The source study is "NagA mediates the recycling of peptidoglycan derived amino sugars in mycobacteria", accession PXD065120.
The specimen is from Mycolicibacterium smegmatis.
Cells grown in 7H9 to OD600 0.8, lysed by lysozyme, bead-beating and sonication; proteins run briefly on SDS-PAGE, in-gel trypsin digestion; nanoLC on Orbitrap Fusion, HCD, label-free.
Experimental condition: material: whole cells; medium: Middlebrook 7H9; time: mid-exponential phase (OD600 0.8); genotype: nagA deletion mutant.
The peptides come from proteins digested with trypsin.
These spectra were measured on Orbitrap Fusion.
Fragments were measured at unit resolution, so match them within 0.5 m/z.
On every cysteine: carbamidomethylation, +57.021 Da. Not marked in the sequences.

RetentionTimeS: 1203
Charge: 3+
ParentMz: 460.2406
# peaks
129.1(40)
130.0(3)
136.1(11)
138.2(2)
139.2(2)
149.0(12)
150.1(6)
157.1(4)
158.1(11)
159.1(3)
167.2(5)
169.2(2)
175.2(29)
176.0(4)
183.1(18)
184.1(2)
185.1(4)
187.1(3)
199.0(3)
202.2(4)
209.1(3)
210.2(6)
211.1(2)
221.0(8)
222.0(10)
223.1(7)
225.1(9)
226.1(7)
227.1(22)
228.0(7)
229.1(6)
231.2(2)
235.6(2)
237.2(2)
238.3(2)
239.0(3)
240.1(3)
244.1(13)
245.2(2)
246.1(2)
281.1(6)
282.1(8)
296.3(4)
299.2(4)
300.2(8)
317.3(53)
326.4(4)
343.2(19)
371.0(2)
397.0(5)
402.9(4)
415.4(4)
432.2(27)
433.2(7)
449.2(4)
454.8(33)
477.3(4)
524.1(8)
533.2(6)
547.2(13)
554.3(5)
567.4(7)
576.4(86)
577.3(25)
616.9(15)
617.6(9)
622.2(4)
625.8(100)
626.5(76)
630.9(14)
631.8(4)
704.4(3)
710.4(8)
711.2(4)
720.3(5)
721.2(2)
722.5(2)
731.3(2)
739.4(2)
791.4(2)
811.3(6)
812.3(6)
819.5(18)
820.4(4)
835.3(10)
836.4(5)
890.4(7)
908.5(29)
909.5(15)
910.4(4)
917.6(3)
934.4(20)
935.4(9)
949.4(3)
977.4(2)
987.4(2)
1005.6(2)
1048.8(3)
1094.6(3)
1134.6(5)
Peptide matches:
1. KVSRPTYDDAAR | 99%
Mods: none | Monoisotopic mass: 1377.7001 Da | Mass error: -0.1 ppm | Intensity explained: 44% | Cleavages seen: 9 of 11 | Observed mass: 1377.700 Da | Residues the ladder does not order: S3-R4, P5-T6
Peak assignments: 136.1 imm. Y, 158.1 y1-NH3 or b3++, 175.2 y1, 210.2 b2-H2O, 246.1 y2, 300.2 y3-NH3, 317.3 y3, 432.2 y4, 433.2 y4 isotope, 454.8 y8++, 547.2 y5, 576.4 y10++, 616.9 y11-H2O++, 625.8 y11++, 710.4 y6, 711.2 y6 isotope, 908.5 y8, 909.5 y8 isotope